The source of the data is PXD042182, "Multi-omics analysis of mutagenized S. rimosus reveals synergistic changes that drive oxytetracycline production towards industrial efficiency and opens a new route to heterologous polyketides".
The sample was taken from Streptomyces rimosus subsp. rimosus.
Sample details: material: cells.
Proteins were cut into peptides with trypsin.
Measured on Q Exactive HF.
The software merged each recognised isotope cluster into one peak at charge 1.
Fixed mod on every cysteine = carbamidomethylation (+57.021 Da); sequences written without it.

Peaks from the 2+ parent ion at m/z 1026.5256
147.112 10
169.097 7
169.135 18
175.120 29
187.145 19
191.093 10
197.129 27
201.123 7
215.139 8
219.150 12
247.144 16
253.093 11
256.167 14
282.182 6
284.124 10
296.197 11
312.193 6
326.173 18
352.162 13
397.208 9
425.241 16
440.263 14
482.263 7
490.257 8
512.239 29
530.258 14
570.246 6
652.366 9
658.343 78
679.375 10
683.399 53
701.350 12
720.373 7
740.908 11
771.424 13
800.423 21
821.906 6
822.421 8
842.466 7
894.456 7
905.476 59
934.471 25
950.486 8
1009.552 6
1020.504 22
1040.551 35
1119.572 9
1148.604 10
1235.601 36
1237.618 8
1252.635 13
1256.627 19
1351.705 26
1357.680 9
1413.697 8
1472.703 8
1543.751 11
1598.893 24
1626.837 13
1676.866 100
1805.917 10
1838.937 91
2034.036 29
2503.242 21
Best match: VFEPVEVPDELDSRPAPR
Probability correct: 90%
Modified residues: none
Calculated monoisotopic mass: 2051.0324 Da
Error: +2.1 ppm
Share of listed intensity explained: 35%
Cleavages seen: 8 of 17
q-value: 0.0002
Source protein: ATP-binding protein (SRIMR7_26310, A0ABY3Z830)
Measured neutral mass: 2051.037 Da
Fragment ions:
147.112 10 none
169.097 7 none
169.135 18 none
175.120 29 y1
187.145 19 none
191.093 10 none
197.129 27 none
201.123 7 none
215.139 8 none
219.150 12 a2
247.144 16 b2
253.093 11 none
256.167 14 none
282.182 6 none
284.124 10 none
296.197 11 none
312.193 6 none
326.173 18 int. EPV
352.162 13 none
397.208 9 none
425.241 16 int. PVEV
440.263 14 y4
482.263 7 none
490.257 8 none
512.239 29 none
530.258 14 none
570.246 6 int. PDELD
652.366 9 none
658.343 78 none
679.375 10 none
683.399 53 y6
701.350 12 b6
720.373 7 none
740.908 11 none
771.424 13 none
800.423 21 b7
821.906 6 none
822.421 8 none
842.466 7 none
894.456 7 y16-H2O²⁺
905.476 59 none
934.471 25 none
950.486 8 none
1009.552 6 none
1020.504 22 none
1040.551 35 y9
1119.572 9 none
1148.604 10 none
1235.601 36 y11-NH3
1237.618 8 none
1252.635 13 y11
1256.627 19 none
1351.705 26 y12
1357.680 9 none
1413.697 8 none
1472.703 8 none
1543.751 11 none
1598.893 24 none
1626.837 13 none
1676.866 100 y15
1805.917 10 y16
1838.937 91 none
2034.036 29 none
2503.242 21 none